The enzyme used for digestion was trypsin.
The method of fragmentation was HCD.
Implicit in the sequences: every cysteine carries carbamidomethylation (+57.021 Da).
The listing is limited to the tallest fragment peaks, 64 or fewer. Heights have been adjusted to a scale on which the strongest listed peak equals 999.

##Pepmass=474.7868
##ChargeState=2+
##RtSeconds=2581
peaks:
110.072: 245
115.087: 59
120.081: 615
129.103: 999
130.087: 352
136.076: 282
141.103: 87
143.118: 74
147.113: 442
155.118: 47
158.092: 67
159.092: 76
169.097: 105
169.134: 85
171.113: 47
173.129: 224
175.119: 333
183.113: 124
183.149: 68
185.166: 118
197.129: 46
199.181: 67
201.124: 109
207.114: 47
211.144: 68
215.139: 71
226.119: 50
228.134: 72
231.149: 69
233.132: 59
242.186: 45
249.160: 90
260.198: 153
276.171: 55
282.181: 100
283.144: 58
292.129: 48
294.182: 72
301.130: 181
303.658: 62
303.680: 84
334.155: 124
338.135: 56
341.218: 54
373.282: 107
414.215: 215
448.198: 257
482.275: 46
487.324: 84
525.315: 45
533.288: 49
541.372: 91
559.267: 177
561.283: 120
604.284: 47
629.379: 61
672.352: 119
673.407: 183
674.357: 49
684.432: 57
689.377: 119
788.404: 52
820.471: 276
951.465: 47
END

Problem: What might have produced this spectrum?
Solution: KFWNLIK
Confidence: 99%

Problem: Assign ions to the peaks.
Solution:
120.081: imm. F
129.103: y1-H2O
130.087: y1-NH3
147.113: y1
159.092: imm. W
242.186: y2-H2O
260.198: y2
276.171: b2
341.218: internal-NLI
373.282: y3
414.215: internal-WNL
448.198: internal-FWN
487.324: y4
559.267: b4-NH3
561.283: internal-FWNL
672.352: b5-NH3
673.407: y5
689.377: b5
820.471: y6

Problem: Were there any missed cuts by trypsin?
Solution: The peptide has 1, after K1.

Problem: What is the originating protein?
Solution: RNA helicase aquarius (AQR, O60306, Homo sapiens), residues 195 to 201 (not unique: other genes encoding it, 1).

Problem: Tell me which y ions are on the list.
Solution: y1, y2, y3, y4, y5 and y6.